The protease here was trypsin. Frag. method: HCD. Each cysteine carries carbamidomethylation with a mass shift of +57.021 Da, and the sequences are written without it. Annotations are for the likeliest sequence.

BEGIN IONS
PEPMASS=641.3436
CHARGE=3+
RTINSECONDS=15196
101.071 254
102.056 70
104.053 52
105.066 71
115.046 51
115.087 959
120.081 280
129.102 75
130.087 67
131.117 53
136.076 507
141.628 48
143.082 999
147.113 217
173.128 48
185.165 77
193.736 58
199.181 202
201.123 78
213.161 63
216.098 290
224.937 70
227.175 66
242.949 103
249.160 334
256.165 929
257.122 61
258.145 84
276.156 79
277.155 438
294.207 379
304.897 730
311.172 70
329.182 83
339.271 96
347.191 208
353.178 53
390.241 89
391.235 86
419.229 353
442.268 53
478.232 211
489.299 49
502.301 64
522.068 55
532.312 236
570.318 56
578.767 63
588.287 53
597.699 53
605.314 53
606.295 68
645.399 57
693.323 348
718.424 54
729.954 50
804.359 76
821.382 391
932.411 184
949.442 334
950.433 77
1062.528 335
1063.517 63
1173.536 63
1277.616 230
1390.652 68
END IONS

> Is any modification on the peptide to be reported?
Yes. On the peptide: carbamylation on the N-terminus.

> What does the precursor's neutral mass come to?
The neutral mass is 1921.009 Da, from (m/z − 1.00728) × 3.

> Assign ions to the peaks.
147.11 y1 +K, 276.16 y2 +E, 347.19 y3 +A, 478.23 y4 +M, 606.30 y5 +Q, 693.32 y6 +S, 821.38 y7 +Q, 949.44 y8 +Q, 1062.53 y9 +L, 1277.62 y11 +SQ, 143.08 b1 +(carb)-V, 256.17 b2 +L, 419.23 b3 +Y, 532.31 b4 +L, 645.40 b5 +L, 129.10 y1-H2O, 130.09 y1-NH3, 258.15 y2-H2O, 329.18 y3-H2O, 588.29 y5-H2O, 804.36 y7-NH3, 932.41 y8-NH3, 115.09 a1, 391.24 a3, 173.13 internal LS-CO, 199.18 internal LL-CO, 201.12 internal LS, 216.10 internal SQ, 227.18 internal LL, 249.16 internal LY-CO, 257.12 internal QQ, 277.16 internal LY, 390.24 internal LYL, 442.27 internal LLSQ, 101.07 imm(Q), 102.06 imm(E), 104.05 imm(M), 136.08 imm(Y)

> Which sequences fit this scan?
(carb)-VLYLLSQLQQSQMAEK (confidence 0.99)